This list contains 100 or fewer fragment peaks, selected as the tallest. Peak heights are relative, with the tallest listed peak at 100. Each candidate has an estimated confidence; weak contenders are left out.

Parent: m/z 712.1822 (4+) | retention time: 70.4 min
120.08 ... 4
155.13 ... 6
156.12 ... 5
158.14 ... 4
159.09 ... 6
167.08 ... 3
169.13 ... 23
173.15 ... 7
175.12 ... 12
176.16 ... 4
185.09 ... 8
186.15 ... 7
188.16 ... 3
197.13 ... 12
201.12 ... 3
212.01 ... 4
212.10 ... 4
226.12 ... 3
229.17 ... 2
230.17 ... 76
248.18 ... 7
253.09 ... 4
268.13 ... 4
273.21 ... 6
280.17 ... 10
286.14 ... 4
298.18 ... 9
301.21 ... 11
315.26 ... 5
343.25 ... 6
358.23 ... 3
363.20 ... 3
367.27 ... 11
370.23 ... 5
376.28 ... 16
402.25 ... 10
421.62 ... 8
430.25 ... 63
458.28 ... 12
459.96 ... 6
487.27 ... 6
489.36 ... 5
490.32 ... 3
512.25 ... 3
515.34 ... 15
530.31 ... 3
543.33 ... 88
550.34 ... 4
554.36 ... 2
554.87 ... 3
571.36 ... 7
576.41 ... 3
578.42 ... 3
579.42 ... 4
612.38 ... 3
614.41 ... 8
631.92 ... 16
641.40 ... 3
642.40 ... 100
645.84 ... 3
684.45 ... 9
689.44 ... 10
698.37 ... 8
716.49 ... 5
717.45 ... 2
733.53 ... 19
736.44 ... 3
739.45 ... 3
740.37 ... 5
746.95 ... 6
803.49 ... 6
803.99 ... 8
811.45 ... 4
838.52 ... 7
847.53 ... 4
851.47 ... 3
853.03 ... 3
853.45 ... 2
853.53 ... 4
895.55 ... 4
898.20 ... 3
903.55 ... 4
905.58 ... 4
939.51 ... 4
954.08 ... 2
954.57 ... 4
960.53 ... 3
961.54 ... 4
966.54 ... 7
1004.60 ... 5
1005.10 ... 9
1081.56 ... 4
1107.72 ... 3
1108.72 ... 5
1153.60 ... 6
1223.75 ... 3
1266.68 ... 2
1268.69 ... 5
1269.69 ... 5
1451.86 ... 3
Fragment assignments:
169.13: VP-CO internal
197.13: VP internal
201.12: VT internal
230.17: intact tag
273.21: a1
280.17: PVT-H2O internal
298.18: PVT internal
301.21: b1
367.27: y2^2
376.28: y1
402.25: a2
421.62: y5^3
430.25: b2
459.96: y6^3
515.34: a3
530.31: DK(+229.16)G internal
543.33: b3
614.41: a4
631.92: y5^2
642.40: b4
689.44: y6^2
733.53: y2
739.45: b5
746.95: y7^2
803.49: y8^2
803.99: y8^2 iso1
838.52: b6
853.03: y9^2
853.53: y9^2 iso1
903.55: y10^2
905.58: y4
954.08: y11^2
954.57: y11^2 iso1
1004.60: y12^2
1005.10: y12^2 iso1
Rank 1: (+229.16)-AEIVPVTTTVLDDK(+229.16)GDK(+229.16)K(+229.16) (confidence 0.99)
Error: +0.5 ppm
Bond coverage: 16 of 17
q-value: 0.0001
Taxon: Mus musculus
Residues the ladder does not order: G15-D16
Another precursor seems to contribute: (+229.16)-QEPNLQVDHMNLLK(+229.16) (3+), giving b2 487.27, y2 489.36, b4 698.37, y4 716.49, b5 811.45, y5 847.53, b6 939.51, b8 1153.60

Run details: Origin (species): Mus musculus. Mice were colonized from birth with the minimal microbiota Oligo-MM with or without Extibacter muris and fed a low-fat or high-fat diet for eight weeks. Liver proteomes were measured by TMT-labelled untargeted proteomics to assess the effect of E. muris colonization. Experimental condition: material: liver. Proteolytic enzyme: trypsin. Spectra from Q Exactive HF.